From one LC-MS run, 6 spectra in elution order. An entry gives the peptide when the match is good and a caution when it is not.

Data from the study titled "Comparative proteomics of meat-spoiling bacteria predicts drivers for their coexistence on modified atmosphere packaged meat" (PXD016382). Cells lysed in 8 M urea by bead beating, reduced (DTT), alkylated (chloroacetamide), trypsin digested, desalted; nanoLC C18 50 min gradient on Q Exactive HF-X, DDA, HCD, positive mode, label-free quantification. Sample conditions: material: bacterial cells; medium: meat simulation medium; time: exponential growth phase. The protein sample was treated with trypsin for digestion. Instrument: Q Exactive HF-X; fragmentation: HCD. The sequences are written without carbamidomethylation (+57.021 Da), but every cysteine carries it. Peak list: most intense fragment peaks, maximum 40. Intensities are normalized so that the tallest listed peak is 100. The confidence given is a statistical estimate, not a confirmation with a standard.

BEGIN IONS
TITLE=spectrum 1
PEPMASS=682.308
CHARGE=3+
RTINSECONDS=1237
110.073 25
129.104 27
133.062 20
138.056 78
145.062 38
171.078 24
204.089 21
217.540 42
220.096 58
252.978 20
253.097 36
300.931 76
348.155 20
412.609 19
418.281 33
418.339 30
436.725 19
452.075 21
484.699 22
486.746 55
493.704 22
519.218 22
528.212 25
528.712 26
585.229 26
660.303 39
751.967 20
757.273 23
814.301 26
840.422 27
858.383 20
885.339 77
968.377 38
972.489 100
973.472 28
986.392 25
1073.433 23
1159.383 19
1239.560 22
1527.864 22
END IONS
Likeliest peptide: unknown
Observed mass: 2043.902 Da

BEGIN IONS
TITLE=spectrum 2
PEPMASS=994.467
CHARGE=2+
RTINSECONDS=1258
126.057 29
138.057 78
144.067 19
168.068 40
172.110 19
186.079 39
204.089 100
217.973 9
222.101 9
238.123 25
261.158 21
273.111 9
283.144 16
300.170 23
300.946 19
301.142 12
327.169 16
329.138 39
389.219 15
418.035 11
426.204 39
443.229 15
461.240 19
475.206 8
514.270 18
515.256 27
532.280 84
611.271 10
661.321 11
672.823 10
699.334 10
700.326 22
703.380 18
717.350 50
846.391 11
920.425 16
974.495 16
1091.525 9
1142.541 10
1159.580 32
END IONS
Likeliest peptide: not identified
Observed mass: 1986.919 Da

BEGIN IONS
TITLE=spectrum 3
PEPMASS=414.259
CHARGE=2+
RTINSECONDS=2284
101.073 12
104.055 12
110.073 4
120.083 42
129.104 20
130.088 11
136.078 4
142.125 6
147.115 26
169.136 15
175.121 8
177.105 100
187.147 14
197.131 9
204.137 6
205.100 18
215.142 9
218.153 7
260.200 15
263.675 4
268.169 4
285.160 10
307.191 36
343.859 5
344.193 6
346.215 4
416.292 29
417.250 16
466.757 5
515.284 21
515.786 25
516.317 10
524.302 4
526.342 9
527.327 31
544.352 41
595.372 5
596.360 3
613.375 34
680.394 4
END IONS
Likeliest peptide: LTPVLER
Confidence: weak, 60%
Observed mass: 826.503 Da
Identified fragments:
307.191 → y5 2+
613.375 → y5
417.250 → y3
187.147 → a2
516.317 → y4
215.142 → b2
197.131 → b2-H2O
175.121 → y1

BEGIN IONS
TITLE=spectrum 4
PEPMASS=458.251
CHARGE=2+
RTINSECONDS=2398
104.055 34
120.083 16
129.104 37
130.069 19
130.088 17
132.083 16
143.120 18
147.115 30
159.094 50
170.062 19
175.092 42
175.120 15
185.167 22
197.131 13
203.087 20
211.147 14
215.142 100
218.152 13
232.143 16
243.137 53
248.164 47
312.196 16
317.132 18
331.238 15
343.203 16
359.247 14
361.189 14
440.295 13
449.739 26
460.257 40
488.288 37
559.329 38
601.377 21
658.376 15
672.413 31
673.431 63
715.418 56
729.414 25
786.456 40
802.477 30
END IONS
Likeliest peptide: WALNHFK
Confidence: weak, 60%
Observed mass: 914.487 Da
Identified fragments:
159.094 → W immonium
129.104 → y1-H2O
147.115 → y1
449.739 → prec-NH3 2+
729.414 → y6
130.088 → y1-NH3
120.083 → F immonium
658.376 → y5

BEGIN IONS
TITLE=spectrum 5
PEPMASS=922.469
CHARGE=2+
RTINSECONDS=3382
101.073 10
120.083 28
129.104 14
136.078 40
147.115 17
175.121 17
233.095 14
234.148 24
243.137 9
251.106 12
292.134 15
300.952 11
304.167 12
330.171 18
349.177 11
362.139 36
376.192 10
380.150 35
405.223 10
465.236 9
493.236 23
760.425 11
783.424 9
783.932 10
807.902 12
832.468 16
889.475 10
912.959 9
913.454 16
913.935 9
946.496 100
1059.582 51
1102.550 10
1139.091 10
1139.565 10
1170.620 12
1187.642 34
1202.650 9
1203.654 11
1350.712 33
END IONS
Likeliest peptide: unknown
Observed mass: 1842.923 Da

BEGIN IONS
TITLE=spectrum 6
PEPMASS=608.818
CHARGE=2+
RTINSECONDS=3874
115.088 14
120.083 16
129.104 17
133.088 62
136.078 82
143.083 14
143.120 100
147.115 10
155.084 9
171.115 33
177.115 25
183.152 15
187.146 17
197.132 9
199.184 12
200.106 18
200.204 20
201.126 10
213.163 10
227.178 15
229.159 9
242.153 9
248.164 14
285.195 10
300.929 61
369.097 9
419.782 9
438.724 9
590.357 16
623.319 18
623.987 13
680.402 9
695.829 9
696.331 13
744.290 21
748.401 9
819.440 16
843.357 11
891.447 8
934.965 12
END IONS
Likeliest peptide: no peptide assigned
Observed mass: 1215.621 Da